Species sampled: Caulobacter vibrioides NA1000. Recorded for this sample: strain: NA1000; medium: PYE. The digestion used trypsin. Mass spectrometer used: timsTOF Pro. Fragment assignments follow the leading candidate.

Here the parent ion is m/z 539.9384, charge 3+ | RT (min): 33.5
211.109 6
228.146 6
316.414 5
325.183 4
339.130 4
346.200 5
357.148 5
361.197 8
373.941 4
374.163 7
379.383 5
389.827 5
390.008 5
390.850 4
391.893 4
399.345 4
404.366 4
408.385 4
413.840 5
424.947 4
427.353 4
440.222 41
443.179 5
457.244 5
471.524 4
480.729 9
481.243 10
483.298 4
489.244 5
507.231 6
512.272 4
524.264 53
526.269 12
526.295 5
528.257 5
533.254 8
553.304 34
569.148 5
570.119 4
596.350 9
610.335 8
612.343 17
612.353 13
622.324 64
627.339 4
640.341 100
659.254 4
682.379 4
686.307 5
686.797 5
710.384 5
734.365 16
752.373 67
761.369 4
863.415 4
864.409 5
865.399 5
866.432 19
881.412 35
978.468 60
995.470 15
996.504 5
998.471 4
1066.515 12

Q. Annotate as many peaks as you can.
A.
b6: 640.34
y5: 752.37
b6-18: 622.32
y7: 978.47
y3: 524.26
b4: 440.22
y6: 881.41
b5: 553.30
b8: 866.43
a6: 612.34
y5-18: 734.37
b9: 995.47
y7-18(2+): 480.73
y2: 361.20
y8(2+): 533.25
b2: 228.15
y3-17: 507.23
int(SPEE): 443.18
b9-18(2+): 489.24
y6-18: 863.42

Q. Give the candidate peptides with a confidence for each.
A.
* ARPDLSPEEVYWR, secure, 99%

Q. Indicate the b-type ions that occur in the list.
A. b2, b4, b5, b6, b8 and b9.

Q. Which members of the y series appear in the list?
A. y2, y3, y5, y6, y7 and y8.